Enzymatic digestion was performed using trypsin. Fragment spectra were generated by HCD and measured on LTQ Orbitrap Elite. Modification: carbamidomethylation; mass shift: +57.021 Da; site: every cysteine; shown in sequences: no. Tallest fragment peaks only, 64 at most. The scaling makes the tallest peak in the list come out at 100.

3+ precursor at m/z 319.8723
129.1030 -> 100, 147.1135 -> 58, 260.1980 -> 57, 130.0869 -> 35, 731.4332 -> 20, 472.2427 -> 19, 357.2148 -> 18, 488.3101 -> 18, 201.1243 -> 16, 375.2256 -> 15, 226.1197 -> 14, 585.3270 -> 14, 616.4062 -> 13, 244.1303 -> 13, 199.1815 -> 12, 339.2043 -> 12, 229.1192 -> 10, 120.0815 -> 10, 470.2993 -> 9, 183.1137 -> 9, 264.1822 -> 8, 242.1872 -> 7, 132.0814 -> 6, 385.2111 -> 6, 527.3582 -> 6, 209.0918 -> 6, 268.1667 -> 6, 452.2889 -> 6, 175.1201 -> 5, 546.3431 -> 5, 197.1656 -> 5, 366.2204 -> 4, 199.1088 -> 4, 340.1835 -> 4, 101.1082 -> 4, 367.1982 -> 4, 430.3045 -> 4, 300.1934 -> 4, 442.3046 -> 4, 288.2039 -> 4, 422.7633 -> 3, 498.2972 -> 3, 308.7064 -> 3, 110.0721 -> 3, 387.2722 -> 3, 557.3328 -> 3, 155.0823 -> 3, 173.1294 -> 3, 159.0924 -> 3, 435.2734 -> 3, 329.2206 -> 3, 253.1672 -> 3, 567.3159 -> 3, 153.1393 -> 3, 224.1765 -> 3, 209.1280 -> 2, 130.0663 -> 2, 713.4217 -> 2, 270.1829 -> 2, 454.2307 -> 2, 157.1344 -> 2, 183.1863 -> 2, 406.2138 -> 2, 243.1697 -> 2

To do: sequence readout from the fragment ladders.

Given a precursor m/z of 319.8723 and a charge of 3+, the neutral mass equals 956.595 Da.

Starting from water plus a proton (19.018), the y series reads from the C-terminus:
y1 147.1135: +128.0957 = K
y2 260.1980: +113.0845 = L/I
y3 375.2256: +115.0276 = D
y4 488.3101: +113.0845 = L/I
y5 616.4062: +128.0961 = K
y6 731.4332: +115.0270 = D
Last y ion to MH+: 226.17 = a mass that would fit L/I + L/I

Combined: <226.17>DKLDLK. These steps give only the mass of each gap. Leu and Ile weigh the same, so both are written L.

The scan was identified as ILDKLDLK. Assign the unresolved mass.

226.17 = IL (calculated 226.168)
Peptide mass: 956.591 Da (calculated).

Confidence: very strong, 99%
Assigned peaks: y1 at 147.1135; y2 at 260.1980; y3 at 375.2256; y4 at 488.3101; y5 at 616.4062; y5 2+ at 308.7064; y6 at 731.4332; y6 2+ at 366.2204; y7 2+ at 422.7633; b4 at 470.2993; y1-H2O at 129.1030; y1-NH3 at 130.0869; y2-H2O at 242.1872; y2-NH3 at 243.1697; y3-H2O at 357.2148; y5-NH3 2+ at 300.1934; y6-H2O at 713.4217; b4-H2O at 452.2889; a2 at 199.1815; a4 at 442.3046; internal-LD-CO at 201.1243; internal-LD at 229.1192; internal-DK at 244.1303; internal-DKLD at 472.2427; Imm-K at 101.1082